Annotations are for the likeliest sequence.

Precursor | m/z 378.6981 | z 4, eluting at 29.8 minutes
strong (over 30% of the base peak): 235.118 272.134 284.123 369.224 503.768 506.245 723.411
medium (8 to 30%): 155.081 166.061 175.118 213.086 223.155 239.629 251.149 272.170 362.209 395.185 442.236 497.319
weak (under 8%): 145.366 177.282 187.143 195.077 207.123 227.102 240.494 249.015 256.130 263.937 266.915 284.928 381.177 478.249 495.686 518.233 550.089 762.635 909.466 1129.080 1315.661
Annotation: PG internal at 155.081; y1 at 175.118; PH-CO internal at 207.123; DP internal at 213.086; EP internal at 227.102; PH internal at 235.118; b2 at 272.134; y2 at 272.170; PGE internal at 284.123; y6++ at 362.209; y3 at 369.224; PGEP internal at 381.177; b7++ at 395.185; a4 at 478.249; y4 at 497.319; y9++ at 503.768; b4 at 506.245; PHPGE internal at 518.233; y6 at 723.411; y8 at 909.466
Assignment: RDPHPGEPEKPPR 0.99
Mods: none; Calculated monoisotopic mass: 1510.7641 Da; Explained intensity: 77%; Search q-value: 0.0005

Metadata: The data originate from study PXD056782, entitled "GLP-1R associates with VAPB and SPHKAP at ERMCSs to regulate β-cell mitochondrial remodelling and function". Origin (species): Rattus norvegicus. Peptides were produced with trypsin as the protease. The peptide ions were fragmented by HCD; the mass spectrometer was Q Exactive.